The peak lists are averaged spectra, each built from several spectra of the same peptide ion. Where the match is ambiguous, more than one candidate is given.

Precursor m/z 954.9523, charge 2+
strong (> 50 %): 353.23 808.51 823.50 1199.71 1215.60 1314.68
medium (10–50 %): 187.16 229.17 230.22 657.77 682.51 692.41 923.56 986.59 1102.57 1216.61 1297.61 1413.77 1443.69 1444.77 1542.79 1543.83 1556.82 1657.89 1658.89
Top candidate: HNTLDEIYDNVVEYGK
Probability correct: 99%
Other possibilities: none in contention
PTMs: none; Stretches of unproven order: H1-N2, D5-E6, Y14-K16
Peak labels: 823.50 b7, 1215.60 b10, 808.51 y7, 1314.68 b11, 353.23 b3, 1199.71 y10, 1657.89 y14, 1443.69 y12, 923.56 y8, 1216.61 b10 13C, 1413.77 b12, 1658.89 y14 13C, 1542.79 b13, 986.59 b8, 1444.77 y12 13C, 1556.82 y13, 692.41 b6-18, 1543.83 b13 13C, 1297.61 b11-17, 187.16 y2-17, 682.51 a6

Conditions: The sample comes from Zea mays. MS2 fragmentation method: HCD. Fragment tolerance: 0.5 m/z.